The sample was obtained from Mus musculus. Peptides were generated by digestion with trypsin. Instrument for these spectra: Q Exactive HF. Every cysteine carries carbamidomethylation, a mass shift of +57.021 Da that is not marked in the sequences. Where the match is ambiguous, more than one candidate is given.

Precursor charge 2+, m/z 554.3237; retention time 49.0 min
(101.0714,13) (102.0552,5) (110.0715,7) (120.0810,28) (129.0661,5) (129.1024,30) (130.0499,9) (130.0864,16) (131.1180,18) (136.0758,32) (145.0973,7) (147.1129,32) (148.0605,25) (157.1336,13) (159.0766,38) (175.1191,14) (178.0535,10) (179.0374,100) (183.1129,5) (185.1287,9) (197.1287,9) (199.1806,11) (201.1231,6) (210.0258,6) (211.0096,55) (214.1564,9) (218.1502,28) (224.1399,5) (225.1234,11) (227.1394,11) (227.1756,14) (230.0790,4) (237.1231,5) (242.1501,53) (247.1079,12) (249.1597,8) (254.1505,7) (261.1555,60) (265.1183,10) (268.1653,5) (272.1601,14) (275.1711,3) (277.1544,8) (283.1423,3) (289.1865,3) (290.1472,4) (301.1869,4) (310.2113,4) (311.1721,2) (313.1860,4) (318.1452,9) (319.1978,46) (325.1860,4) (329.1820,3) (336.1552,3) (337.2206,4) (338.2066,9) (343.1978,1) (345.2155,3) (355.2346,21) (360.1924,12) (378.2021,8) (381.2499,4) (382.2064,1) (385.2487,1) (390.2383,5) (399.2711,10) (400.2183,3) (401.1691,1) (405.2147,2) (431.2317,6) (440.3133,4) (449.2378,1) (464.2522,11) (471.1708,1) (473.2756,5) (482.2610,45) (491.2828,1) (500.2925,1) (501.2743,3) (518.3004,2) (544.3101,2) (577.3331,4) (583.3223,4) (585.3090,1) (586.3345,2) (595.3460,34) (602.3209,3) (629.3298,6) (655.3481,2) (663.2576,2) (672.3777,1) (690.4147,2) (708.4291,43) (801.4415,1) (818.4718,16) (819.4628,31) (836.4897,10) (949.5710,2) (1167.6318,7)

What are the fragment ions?
101.0714,imm(Q)
129.1024,y1-H2O
130.0864,y1-NH3
136.0758,imm(Y)
147.1129,y1
159.0766,b2
201.1231,y2-NH3
218.1502,y2
254.1505,b3-H2O
272.1601,b3
301.1869,y3-H2O
313.1860,internal-ALQ
318.1452,internal-YTA-H2O
319.1978,y3
336.1552,internal-YTA
355.2346,internal-LQL
360.1924,internal-LYT-H2O
378.2021,internal-LYT
382.2064,b4-H2O
390.2383,internal-LLY
400.2183,b4
449.2378,internal-LYTA
464.2522,y4-H2O
482.2610,y4
491.2828,internal-LLYT
518.3004,internal-QLLY
577.3331,y5-H2O
595.3460,y5
690.4147,y6-H2O
708.4291,y6
818.4718,y7-H2O
819.4628,y7-NH3
836.4897,y7
949.5710,y8

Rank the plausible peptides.
#1 SALQLLYTAK - high

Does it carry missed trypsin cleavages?
No site was missed.

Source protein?
Talin-1 (Tln1, P26039), residues 1771 to 1780.

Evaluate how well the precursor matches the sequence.
The m/z calculates to 554.3241, so the error is -0.6 ppm.

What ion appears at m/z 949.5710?
That peak, m/z 949.5710, is y8: the last 8 residues (LQLLYTAK), charge 1+.